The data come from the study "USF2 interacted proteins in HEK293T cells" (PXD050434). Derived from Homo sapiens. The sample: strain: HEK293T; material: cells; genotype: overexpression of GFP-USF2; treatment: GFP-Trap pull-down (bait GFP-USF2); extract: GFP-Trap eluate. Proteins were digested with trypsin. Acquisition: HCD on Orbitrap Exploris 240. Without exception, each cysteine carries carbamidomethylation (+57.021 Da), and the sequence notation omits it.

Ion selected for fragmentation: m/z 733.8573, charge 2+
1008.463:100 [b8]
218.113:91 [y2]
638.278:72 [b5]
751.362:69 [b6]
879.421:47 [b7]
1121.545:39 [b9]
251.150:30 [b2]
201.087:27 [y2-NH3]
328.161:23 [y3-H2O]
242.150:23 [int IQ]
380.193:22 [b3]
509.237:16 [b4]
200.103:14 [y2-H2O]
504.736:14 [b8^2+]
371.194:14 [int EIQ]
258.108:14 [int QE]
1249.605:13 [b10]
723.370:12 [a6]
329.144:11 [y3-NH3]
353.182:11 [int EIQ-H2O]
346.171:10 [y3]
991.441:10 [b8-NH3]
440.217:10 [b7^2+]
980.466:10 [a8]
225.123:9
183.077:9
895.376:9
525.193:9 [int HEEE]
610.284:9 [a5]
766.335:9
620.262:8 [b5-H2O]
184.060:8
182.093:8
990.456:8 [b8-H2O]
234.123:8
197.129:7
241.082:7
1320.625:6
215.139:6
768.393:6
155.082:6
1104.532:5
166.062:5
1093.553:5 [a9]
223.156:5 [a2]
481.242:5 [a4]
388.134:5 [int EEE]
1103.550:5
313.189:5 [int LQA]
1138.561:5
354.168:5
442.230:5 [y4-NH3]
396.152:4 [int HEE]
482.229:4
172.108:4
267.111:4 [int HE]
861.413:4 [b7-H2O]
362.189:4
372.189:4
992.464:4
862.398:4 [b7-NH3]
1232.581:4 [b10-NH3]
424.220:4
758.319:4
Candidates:
#1 LHEEEIQELQAQ: 99%
Mods: none | Monoisotopic mass: 1465.7049 Da | Mass error: -3.3 ppm | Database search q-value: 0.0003 | Taxon: Homo sapiens | Neutral mass: 1465.700 Da | Peptide ends: one end was not made by the enzyme | Order not shown by the fragments: L1-H2, A11-Q12